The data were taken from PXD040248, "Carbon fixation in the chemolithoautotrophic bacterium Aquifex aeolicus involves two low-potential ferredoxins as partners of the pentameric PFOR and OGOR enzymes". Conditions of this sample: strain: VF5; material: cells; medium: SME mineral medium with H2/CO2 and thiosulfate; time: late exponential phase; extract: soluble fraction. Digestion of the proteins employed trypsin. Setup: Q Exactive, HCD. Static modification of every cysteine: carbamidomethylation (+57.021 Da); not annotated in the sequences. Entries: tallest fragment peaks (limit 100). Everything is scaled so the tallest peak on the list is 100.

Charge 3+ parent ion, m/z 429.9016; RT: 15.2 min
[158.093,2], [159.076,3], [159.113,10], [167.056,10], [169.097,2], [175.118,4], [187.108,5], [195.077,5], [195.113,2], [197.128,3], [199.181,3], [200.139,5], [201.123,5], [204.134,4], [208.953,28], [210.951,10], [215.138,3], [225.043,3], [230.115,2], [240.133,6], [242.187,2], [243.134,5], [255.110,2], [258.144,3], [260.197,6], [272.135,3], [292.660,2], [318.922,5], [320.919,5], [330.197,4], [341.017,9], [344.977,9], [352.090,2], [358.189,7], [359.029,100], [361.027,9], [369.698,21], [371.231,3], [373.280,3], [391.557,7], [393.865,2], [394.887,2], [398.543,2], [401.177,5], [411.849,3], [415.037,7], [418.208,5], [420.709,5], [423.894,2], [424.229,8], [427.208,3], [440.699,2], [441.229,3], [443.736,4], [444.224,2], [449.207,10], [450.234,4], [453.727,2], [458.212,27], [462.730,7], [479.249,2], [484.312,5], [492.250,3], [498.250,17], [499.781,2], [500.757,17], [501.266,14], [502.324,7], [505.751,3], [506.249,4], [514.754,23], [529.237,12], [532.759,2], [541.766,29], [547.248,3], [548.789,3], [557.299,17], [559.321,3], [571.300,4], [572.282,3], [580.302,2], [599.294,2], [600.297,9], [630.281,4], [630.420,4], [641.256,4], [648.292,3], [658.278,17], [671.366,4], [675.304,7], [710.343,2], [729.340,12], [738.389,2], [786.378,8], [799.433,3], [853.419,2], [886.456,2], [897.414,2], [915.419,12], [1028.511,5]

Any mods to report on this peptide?
No, none to report.

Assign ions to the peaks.
| m/z | ion |
|---|---|
| 242.187 | y(2)-H2O |
| 255.110 | b(2)-NH3 |
| 260.197 | y(2) |
| 272.135 | b(2) |
| 371.231 | y(6)-H2O^2+ |
| 373.280 | y(3) |
| 391.557 | y(9)^3+ |
| 401.177 | b(3) |
| 423.894 | p-H2O^3+ |
| 424.229 | p-NH3^3+ |
| 449.207 | b(7)-H2O^2+ |
| 458.212 | b(7)^2+ |
| 484.312 | y(4)-H2O |
| 499.781 | y(8)-H2O^2+ |
| 502.324 | y(4) |
| 505.751 | b(8)-H2O^2+ |
| 506.249 | b(8)-H2O^2+ isotope |
| 514.754 | b(8)^2+ |
| 529.237 | b(4) |
| 571.300 | b(9)^2+ |
| 630.281 | a(5) |
| 630.420 | y(5) |
| 641.256 | b(5)-NH3 |
| 658.278 | b(5) |
| 786.378 | b(6) |
| 897.414 | b(7)-H2O |
| 915.419 | b(7) |
| 1028.511 | b(8) |

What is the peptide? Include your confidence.
DREQEKEIIK
Confidence in the match: 99%